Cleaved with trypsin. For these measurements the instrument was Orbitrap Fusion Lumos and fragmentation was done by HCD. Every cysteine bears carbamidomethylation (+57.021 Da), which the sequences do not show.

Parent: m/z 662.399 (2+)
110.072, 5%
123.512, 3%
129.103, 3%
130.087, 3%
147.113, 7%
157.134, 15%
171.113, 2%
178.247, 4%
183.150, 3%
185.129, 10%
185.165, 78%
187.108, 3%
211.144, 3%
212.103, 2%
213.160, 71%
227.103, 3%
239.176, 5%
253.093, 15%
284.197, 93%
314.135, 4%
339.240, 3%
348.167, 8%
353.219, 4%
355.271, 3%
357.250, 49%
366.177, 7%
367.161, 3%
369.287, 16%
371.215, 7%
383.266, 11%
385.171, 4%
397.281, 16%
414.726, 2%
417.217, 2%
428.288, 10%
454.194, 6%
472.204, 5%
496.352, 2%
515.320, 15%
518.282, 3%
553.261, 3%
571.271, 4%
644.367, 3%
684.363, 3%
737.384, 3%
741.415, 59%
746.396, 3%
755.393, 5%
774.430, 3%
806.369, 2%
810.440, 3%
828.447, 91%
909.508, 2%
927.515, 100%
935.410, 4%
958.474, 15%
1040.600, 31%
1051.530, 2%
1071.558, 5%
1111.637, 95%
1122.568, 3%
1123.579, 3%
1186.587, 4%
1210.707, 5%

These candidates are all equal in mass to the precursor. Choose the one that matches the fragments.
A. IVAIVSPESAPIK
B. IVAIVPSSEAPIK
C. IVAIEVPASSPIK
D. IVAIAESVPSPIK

A, IVAIVSPESAPIK.

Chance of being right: 99%
Fragment assignments: y9 = 927.515, y11 = 1111.637, b3 = 284.197, y8 = 828.447, a2 = 185.165, b2 = 213.160, y7 = 741.415, y3 = 357.250, y10 = 1040.600, b4 = 397.281, a4 = 369.287, int. AI-CO = 157.134, y5 = 515.320, int. VAIV = 383.266, int. AI = 185.129, y4 = 428.288, y1 = 147.113, y7²⁺ = 371.215, y12 = 1210.707, int. SPE = 314.135, int. PESA = 385.171, y1-H2O = 129.103, int. PI = 211.144, y8-H2O = 810.440, y1-NH3 = 130.087, int. PE = 227.103, int. PI-CO = 183.150, y3-H2O = 339.240, y6 = 644.367, int. VS = 187.108, y9-H2O = 909.508, y8²⁺ = 414.726, b5 = 496.352, int. VA = 171.113
Probably mixed in: HDIPDLDELEK/2 at m/z 662.33, with b2 = 253.093, b3 = 366.177, y4 = 518.282, y6 = 746.396, b7 = 806.369, b8 = 935.410, y8 = 958.474, y9 = 1071.558, y10 = 1186.587